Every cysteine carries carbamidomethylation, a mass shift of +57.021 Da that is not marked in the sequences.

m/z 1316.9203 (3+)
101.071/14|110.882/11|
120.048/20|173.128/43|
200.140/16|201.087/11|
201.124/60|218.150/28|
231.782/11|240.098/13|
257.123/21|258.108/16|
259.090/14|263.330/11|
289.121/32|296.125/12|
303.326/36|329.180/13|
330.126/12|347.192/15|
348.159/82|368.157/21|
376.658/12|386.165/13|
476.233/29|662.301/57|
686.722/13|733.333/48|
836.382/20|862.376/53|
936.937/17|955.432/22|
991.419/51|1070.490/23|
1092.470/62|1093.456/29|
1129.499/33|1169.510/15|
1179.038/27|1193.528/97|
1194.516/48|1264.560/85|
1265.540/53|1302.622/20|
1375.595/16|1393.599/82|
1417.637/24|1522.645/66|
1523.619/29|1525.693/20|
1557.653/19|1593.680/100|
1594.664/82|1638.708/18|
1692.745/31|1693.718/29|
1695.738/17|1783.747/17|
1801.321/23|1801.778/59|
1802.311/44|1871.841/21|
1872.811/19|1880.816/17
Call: SIM[+15.9949]PDLYFYRDPEEVEQQVAEEATTEEAGEEEAK
Confidence: 99%
Lower-ranked matches: -
Chemical formula: C169H254N40O67S | Calculated mass: 3947.7419 Da | Mass error: -0.7 ppm | Bonds covered: 21 of 33 | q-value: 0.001 | Precursor neutral mass: 3947.739 Da | Residues the ladder does not order: S1-I2, P4-L6, F8-R10, P12-V15, E16-Q18, G29-E30, A33-K34
Marked peaks:
101.071/14 "imm(Q)"|110.882/11 "?"|
120.048/20 "?"|173.128/43 "a(2)+"|
200.140/16 "y(2)-H2O+"|201.087/11 "internal AE"|
201.124/60 "b(2)+"|218.150/28 "y(2)+"|
231.782/11 "?"|240.098/13 "internal EQ-H2O"|
257.123/21 "internal QQ"|258.108/16 "internal EQ"|
259.090/14 "?"|263.330/11 "?"|
289.121/32 "?"|296.125/12 "?"|
303.326/36 "?"|329.180/13 "y(3)-H2O+"|
330.126/12 "?"|347.192/15 "y(3)+"|
348.159/82 "b(3)+"|368.157/21 "internal EQQ-H2O"|
376.658/12 "?"|386.165/13 "internal EQQ"|
476.233/29 "y(4)+"|662.301/57 "y(6)+"|
686.722/13 "?"|733.333/48 "y(7)+"|
836.382/20 "b(7)+"|862.376/53 "y(8)+"|
936.937/17 "?"|955.432/22 "?"|
991.419/51 "y(9)+"|1070.490/23 "?"|
1092.470/62 "y(10)+"|1093.456/29 "?"|
1129.499/33 "?"|1169.510/15 "?"|
1179.038/27 "?"|1193.528/97 "y(11)+"|
1194.516/48 "?"|1264.560/85 "y(12)+"|
1265.540/53 "?"|1302.622/20 "b(10)+"|
1375.595/16 "y(13)-H2O+"|1393.599/82 "y(13)+"|
1417.637/24 "b(11)+"|1522.645/66 "y(14)+"|
1523.619/29 "?"|1525.693/20 "?"|
1557.653/19 "?"|1593.680/100 "y(15)+"|
1594.664/82 "?"|1638.708/18 "y(28)++"|
1692.745/31 "y(16)+"|1693.718/29 "?"|
1695.738/17 "?"|1783.747/17 "?"|
1801.321/23 "y(31)++"|1801.778/59 "b(31)++"|
1802.311/44 "?"|1871.841/21 "b(15)+"|
1872.811/19 "?"|1880.816/17 "?"

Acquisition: Digestion enzyme: trypsin. Fragmentation used: HCD.